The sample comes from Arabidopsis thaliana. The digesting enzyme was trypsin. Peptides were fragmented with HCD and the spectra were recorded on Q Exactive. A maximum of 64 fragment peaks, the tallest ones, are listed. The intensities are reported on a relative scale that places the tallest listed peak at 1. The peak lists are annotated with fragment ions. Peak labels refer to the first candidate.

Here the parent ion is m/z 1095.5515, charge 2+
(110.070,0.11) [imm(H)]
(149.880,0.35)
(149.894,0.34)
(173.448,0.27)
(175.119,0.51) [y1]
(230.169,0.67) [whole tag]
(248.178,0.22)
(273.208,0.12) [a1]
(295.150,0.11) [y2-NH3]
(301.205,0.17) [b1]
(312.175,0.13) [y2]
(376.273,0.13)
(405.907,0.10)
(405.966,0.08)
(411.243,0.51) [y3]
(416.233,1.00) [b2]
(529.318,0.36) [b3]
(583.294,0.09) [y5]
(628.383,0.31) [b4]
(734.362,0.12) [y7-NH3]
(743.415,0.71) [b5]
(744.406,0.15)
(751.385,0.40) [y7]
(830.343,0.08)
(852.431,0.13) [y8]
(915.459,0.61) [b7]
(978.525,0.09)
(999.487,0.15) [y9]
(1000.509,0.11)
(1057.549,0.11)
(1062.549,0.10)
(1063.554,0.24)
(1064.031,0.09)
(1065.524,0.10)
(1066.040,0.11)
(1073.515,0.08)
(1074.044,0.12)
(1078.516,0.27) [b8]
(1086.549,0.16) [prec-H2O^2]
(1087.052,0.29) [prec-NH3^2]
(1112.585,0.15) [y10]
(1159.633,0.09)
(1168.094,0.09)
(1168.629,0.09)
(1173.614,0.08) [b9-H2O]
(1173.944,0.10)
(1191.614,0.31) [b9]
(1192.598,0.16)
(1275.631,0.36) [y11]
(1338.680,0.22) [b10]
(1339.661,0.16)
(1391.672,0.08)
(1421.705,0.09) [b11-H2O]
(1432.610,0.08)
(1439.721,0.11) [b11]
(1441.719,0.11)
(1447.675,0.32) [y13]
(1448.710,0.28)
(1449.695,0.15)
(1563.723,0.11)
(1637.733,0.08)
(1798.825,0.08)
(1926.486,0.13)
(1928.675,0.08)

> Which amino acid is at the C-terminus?
Arginine (R).

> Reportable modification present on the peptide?
Yes, list a TMT 6/10/11-plex tag on the N-terminus.

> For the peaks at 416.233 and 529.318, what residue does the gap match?
The gap is 113.085, which matches leucine or isoleucine (L/I), residue mass 113.084.

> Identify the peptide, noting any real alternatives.
[TMT6plex]-ADLVDGDYLFTPAGDVHR
Estimated confidence: 99%

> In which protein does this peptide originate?
DNA damage-repair/toleration protein DRT102 (DRT102, Q05212), residues 257 to 274; the same sequence is also encoded elsewhere (other genes: 4).